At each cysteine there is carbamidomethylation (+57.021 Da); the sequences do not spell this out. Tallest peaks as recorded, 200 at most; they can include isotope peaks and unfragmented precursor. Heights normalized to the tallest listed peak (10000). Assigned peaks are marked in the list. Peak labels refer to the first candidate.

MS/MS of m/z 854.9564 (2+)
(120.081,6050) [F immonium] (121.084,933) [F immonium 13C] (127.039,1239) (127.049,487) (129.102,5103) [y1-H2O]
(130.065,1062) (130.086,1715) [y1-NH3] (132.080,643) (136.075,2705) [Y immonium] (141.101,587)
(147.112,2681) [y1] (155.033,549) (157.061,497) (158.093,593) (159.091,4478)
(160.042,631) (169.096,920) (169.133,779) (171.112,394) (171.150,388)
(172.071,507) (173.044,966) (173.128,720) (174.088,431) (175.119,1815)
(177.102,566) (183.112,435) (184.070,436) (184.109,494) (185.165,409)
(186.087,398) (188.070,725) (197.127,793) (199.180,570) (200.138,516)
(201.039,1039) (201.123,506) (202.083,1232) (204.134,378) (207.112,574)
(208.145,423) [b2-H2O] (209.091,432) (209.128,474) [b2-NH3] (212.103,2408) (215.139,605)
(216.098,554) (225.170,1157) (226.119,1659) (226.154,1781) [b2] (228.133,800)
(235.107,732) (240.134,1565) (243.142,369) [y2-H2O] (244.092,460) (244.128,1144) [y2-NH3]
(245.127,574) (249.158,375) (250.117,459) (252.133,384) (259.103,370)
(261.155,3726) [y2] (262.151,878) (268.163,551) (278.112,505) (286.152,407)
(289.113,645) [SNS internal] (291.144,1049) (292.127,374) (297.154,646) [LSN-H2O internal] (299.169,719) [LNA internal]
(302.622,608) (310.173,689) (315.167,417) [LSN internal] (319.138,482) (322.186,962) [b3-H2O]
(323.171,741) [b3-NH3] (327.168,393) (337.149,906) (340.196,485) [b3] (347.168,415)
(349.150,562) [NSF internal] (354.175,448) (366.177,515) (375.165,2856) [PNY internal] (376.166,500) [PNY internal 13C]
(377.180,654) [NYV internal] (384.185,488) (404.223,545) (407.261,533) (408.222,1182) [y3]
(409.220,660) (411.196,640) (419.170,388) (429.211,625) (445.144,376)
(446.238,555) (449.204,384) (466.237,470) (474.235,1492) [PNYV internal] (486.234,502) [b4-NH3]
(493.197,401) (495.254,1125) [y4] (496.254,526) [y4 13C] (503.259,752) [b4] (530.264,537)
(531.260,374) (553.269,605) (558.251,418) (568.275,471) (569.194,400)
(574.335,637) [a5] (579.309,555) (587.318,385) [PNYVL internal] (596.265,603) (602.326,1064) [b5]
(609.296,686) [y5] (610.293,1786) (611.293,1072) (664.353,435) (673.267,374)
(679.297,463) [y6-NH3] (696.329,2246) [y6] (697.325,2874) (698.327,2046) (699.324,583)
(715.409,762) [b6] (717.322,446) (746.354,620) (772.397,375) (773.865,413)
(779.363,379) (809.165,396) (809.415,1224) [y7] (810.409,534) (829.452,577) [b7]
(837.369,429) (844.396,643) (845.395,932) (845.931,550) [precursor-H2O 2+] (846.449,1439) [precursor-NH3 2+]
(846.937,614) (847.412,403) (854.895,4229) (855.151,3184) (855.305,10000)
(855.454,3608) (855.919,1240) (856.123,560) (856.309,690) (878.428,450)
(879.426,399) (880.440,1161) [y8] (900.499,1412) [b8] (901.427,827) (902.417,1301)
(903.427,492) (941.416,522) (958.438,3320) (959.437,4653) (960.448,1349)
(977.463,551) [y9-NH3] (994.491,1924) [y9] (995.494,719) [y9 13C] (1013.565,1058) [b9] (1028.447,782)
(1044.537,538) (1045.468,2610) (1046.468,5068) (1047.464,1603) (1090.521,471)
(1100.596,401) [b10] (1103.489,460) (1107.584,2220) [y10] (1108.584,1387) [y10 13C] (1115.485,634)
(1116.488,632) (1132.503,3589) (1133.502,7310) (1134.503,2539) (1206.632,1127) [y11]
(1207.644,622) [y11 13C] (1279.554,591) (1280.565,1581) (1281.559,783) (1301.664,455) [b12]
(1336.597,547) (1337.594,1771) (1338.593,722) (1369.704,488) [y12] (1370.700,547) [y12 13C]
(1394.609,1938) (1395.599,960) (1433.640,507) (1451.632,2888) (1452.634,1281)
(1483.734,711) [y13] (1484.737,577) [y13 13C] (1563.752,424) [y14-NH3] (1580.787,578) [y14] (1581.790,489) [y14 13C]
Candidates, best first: {"KPNYVLNALSNSFNK": 0.99}
Modifications: none; Chemical formula: C77H121N21O23; Calculated mass: 1707.8944 Da; Backbone bonds with an ion: 14 of 14; Species: Plasmodium falciparum; Observed mass: 1707.898 Da; Order not fixed by the main ion series: none

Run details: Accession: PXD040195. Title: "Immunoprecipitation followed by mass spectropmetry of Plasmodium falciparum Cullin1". Derived from Plasmodium falciparum 3D7. Sample details: material: parasite lysate (asexual erythrocytic stages); genotype: GFP-expressing control; treatment: GFP-Trap immunoprecipitation; time: asynchronous culture; medium: RPMI 1640-albumax with human erythrocytes; extract: GFP-Trap eluate, in-gel tryptic digest. Protease used: trypsin. Spectra from Q Exactive HF, fragmentation method HCD.